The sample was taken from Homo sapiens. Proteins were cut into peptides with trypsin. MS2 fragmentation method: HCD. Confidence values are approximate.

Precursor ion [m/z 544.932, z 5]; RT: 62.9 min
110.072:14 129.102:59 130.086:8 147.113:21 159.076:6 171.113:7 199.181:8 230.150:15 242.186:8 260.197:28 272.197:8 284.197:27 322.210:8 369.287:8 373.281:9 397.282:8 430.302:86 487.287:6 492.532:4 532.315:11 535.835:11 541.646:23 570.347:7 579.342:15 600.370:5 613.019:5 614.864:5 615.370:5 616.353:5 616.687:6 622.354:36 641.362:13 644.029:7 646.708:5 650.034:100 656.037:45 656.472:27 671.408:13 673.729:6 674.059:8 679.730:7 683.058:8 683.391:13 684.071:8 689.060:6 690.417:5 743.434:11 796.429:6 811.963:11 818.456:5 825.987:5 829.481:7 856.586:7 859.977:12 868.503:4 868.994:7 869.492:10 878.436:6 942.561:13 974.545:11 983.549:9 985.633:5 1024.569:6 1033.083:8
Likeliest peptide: TKKELASALKSALSGHLETVILGLLK, probability 0.99
Monoisotopic mass: 2719.6212 Da
Cleavages seen: 21 of 25
Neutral mass: 2719.624 Da
Residues whose order the peaks leave open: T1-K2, K3-E4, S7-A8, S14-G15
Annotation:
110.072,immonium H
129.102,y1-H2O
130.086,y1-NH3
147.113,y1
159.076,internal AS
171.113,b3-NH3^2
230.150,b2
242.186,y2-H2O
260.197,y2
272.197,y5^2
284.197,internal ILG
373.281,y3
397.282,internal ILGL
430.302,y4
487.287,b4
535.835,b10^2
541.646,b16^3
570.347,b11-H2O^2
579.342,b11^2
600.370,b5
614.864,b12^2
615.370,b12^2+i
622.354,b18^3
656.037,b19^3
656.472,y6
671.408,b6
689.060,b20^3
690.417,y13^2
743.434,b15^2
811.963,b16^2
825.987,y16^2
829.481,b8
856.586,y8
868.503,b17^2
942.561,b9
974.545,b19-H2O^2
983.549,b19^2
985.633,y9
1024.569,b20-NH3^2
1033.083,b20^2